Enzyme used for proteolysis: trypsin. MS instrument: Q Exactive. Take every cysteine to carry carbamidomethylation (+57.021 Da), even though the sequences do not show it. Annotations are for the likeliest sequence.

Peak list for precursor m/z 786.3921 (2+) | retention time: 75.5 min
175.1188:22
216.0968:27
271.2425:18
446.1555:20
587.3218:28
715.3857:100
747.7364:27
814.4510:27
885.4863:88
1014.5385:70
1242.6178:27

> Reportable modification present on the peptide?
None to report.

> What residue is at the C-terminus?
Arginine, written R.

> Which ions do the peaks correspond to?
y1 175.1188; y5 587.3218; y6 715.3857; y7 814.4510; y8 885.4863; y9 1014.5385; b2 216.0968

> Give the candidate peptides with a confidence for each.
SQNDLEAVQGNIQR
Probability: 99%

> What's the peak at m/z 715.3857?
Ion y6 is the peak at m/z 715.3857: the last 6 residues (QGNIQR), charge 1+.

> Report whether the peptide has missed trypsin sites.
Missed cleavages: none.

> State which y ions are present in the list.
y1, y5, y6, y7, y8 and y9.

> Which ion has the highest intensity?
m/z: 715.3857 | Ion: y6 | Description: the last 6 residues (QGNIQR), charge 1+